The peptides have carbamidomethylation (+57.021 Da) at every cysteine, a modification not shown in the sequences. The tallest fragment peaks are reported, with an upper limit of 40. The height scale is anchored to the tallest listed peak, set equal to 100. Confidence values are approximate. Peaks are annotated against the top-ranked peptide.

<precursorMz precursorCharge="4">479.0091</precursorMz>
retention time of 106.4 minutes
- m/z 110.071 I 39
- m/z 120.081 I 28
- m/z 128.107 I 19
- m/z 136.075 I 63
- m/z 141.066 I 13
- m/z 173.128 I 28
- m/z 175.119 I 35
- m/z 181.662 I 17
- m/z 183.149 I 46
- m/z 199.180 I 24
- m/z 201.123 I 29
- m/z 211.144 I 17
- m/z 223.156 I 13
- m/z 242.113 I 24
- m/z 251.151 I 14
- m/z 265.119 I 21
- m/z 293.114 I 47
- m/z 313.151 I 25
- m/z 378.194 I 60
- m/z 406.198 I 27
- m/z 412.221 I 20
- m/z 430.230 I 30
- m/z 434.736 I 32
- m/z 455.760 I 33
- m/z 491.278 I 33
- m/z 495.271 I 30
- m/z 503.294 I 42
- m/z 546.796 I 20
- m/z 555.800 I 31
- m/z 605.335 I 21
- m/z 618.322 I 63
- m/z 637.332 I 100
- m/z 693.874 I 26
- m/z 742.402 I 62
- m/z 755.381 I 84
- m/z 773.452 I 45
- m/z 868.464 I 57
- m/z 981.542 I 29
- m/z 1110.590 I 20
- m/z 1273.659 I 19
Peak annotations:
| m/z | ion |
|---|---|
| 110.07 | immonium H |
| 136.08 | immonium Y |
| 173.13 | a2 |
| 175.12 | y1 |
| 183.15 | int. PI-CO |
| 201.12 | b2 |
| 211.14 | int. PI |
| 223.16 | int. LH-CO |
| 251.15 | int. LH |
| 265.12 | int. YE-CO |
| 293.11 | int. YE |
| 378.19 | y6²⁺ |
| 406.20 | int. IYE |
| 412.22 | b5-H2O |
| 430.23 | b5 |
| 434.74 | y7²⁺ |
| 491.28 | y8²⁺ |
| 495.27 | y12³⁺ |
| 503.29 | y4 |
| 546.80 | y9-H2O²⁺ |
| 555.80 | y9²⁺ |
| 618.32 | y5 |
| 637.33 | y10²⁺ |
| 693.87 | y11²⁺ |
| 742.40 | y12²⁺ |
| 755.38 | y6 |
| 868.46 | y7 |
| 981.54 | y8 |
| 1110.59 | y9 |
| 1273.66 | y10 |
ID: VTGTAPIYEILHDAKER (prob. 99%)
Theoretical neutral mass: 1912.0054 Da
Mass error: +1.0 ppm
Share of listed intensity explained: 82%
Cleavages seen: 11 of 16
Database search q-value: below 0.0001
Order taken from the database: V1-T2, G3-A5, A14-E16

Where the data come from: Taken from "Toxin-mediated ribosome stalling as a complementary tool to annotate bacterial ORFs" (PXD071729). Sample: Mycobacterium tuberculosis H37Rv. Digestion: trypsin. Acquisition instrument: Orbitrap Eclipse.